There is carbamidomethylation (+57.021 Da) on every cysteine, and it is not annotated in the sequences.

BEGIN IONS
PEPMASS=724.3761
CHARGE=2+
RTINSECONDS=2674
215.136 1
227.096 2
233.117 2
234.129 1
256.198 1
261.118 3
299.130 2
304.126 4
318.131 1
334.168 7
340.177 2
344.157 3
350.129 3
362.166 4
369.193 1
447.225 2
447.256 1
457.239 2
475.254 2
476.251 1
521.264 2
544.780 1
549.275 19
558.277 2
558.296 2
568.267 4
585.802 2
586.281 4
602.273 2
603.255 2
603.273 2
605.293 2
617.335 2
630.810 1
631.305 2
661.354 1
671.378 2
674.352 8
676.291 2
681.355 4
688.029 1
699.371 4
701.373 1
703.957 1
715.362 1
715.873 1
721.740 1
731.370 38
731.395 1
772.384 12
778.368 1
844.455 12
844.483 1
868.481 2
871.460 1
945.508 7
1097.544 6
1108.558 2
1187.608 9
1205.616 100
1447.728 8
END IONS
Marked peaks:
  447.225 y4
  617.335 y6 +GI
  674.352 y7 +G
  731.370 y8 +G
  844.455 y9 +I
  945.508 y10 +T
  1108.558 y11 +Y
  1205.616 y12 +P
  340.177 b3 +ELP
  1187.608 y12-H2O
  586.281 b5-H2O
  699.371 b6-H2O
  215.136 a2
  715.362 precursor-H2O^2
  715.873 precursor-NH3^2
  344.157 internal-PYT-H2O
  362.166 internal-PYT
Top candidate: ELPYTIGGGIGQSR
Confidence in the match: 0.99
Close rivals: n/a
Precursor error: -6.2 ppm; Share of listed intensity explained: 62%; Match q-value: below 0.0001; Neutral mass: 1446.738 Da
Probably co-isolated: EGYPEVGLYYEK (2+, m/z 723.84): b3 350.129, y4 602.273, y6 772.384, y9 1097.544

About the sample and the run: Proteins were cut into peptides with trypsin.